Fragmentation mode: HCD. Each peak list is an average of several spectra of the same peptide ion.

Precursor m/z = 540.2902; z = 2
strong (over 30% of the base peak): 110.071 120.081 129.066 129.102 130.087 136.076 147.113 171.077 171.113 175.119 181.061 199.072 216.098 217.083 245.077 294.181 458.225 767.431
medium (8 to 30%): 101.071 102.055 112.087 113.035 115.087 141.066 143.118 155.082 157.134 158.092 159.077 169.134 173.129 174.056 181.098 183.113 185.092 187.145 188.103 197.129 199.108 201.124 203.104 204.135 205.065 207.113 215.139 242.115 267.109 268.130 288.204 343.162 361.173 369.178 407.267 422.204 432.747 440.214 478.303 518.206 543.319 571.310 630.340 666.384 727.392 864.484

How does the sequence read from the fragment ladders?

The 2+ precursor at m/z 540.2902 corresponds to a neutral mass of 1078.566 Da.

Starting from water plus a proton (19.018), the y series reads from the C-terminus:
y1 147.113: +128.095 = K
y2 294.181: +147.068 = F
y3 407.267: +113.086 = L/I
y4 478.303: +71.036 = A
y6 666.384: +188.081 = a gap consistent with G + M, or S + T
y7 767.431: +101.047 = T
y8 864.484: +97.053 = P
From the last y ion up to MH+: 215.09 = a gap consistent with N + T, or Q + S

The steps fix {215.09}PT{188.081}ALFK, where a mass stands for residues that they leave open. Mass does not tell L from I, so L stands for either.

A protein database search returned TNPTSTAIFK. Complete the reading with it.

TN weighs 215.091, for the gap of 215.09.
ST weighs 188.080, for the gap of 188.081.
Peptide mass: 1078.566 Da (calculated).

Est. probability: 0.99
Fragment assignments: y1 (147.113), y2 (294.181), y3 (407.267), y4 (478.303), y6 (666.384), y7 (767.431), y8 (864.484), y8 2+ (432.747), b2 (216.098), y1-H2O (129.102), y1-NH3 (130.087), b2-NH3 (199.072), a2 (188.103), int TSTA (361.173), int PTSTA (458.225), int PTSTAI (571.310), imm(F) (120.081)